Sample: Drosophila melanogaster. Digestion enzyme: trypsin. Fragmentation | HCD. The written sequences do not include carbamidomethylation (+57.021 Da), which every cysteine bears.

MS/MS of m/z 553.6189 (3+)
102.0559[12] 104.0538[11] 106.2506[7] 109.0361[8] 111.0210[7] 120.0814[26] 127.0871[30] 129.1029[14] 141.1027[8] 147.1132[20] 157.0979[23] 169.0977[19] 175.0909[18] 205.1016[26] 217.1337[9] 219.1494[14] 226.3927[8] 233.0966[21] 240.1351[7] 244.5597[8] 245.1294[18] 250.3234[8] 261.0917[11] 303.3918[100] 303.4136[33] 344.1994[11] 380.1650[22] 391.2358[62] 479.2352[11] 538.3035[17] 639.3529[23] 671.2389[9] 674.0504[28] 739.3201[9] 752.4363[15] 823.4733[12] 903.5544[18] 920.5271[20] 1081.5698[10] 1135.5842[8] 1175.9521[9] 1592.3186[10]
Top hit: TMFVMEPAITFPFK
Estimated confidence: almost certain
Other contenders: none in contention
Mods: none | Error: +6.1 ppm | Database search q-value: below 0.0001 | From protein: Probable cytochrome P450 12d1 proximal, mitochondrial (Cyp12d1-p, P82712) | Measured neutral mass: 1657.835 Da
Marked peaks: 102.0559 [imm(E)], 104.0538 [imm(M)], 120.0814 [imm(F)], 129.1029 [y1-H2O], 147.1132 [y1], 205.1016 [a2], 233.0966 [b2], 380.1650 [b3], 391.2358 [y3], 479.2352 [b4], 538.3035 [y4], 639.3529 [y5], 739.3201 [b6], 752.4363 [y6], 823.4733 [y7], 920.5271 [y8]